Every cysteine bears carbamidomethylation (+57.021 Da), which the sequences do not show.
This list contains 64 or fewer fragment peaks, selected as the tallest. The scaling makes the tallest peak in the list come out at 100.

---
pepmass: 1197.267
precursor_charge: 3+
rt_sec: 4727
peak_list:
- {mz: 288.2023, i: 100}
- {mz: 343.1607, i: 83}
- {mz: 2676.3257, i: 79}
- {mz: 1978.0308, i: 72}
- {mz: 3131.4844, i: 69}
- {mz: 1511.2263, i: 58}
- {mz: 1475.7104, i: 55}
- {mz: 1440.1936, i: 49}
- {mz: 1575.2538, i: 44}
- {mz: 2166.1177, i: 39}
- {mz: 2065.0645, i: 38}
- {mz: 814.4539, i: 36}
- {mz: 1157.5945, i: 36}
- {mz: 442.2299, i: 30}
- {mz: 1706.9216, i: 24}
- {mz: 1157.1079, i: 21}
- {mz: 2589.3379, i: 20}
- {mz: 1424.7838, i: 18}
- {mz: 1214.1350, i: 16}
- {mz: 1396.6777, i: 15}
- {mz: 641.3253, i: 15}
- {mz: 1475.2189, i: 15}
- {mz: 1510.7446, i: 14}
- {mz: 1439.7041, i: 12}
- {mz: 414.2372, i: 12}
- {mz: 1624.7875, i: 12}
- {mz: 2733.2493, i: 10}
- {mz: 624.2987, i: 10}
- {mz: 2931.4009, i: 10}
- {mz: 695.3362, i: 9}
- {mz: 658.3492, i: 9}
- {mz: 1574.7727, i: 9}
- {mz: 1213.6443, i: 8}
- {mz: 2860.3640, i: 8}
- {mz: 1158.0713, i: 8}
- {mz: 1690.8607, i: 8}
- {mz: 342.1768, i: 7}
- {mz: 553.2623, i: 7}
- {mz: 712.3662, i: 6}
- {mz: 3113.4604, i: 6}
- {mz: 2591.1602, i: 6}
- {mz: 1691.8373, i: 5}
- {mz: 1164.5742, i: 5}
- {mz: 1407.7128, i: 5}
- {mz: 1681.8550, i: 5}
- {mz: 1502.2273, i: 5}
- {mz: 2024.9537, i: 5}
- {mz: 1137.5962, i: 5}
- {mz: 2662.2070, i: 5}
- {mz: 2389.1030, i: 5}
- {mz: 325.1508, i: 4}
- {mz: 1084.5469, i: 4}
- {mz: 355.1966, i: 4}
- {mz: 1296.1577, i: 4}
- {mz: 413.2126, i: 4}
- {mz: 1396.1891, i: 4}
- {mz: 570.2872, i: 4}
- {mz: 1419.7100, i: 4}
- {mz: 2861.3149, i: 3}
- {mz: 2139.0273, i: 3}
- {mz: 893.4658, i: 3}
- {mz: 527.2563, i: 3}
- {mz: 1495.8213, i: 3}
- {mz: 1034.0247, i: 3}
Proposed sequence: DINVQAASDSYIFTSPSSPNAPALTIDRPTGDIR
Confidence in the match: 0.99
Formula: C155H245N43O55
Calculated monoisotopic mass: 3588.7696 Da
Taxon: Sordaria macrospora
Neutral mass: 3588.779 Da
Explained peaks:
| m/z | ion |
|---|---|
| 288.20 | y2 |
| 343.16 | b3 |
| 2676.33 | y25 |
| 1978.03 | y19 |
| 3131.48 | y30-NH3 |
| 2166.12 | y21 |
| 2065.06 | y20 |
| 814.45 | y7 |
| 442.23 | b4 |
| 1706.92 | y16 |
| 1157.11 | y22++ |
| 2589.34 | y24 |
| 1424.78 | y13 |
| 641.33 | b6 |
| 1475.22 | y28++ |
| 1510.74 | y29++ |
| 1439.70 | y27++ |
| 414.24 | a4 |
| 624.30 | b6-NH3 |
| 2931.40 | y28-H2O |
| 695.34 | b7-NH3 |
| 658.35 | y6 |
| 1574.77 | y30++ |
| 1213.64 | y23++ |
| 2860.36 | y27-H2O |
| 342.18 | internal NVQ |
| 553.26 | b5-NH3 |
| 712.37 | b7 |
| 3113.46 | b30-NH3 |
| 1502.23 | y29-NH3++ |
| 325.15 | b3-H2O |
| 413.21 | internal NVQA |
| 1396.19 | y26++ |
| 570.29 | b5 |
| 1495.82 | y14 |

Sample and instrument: Sample from Sordaria macrospora. Conditions of this sample: strain: R19027 (wild type); genotype: wild type; genome: PRJNA391581; material: mycelium; time: 7 days; medium: BMM liquid medium; method: trypsin digestion, pH 8. Protease: trypsin.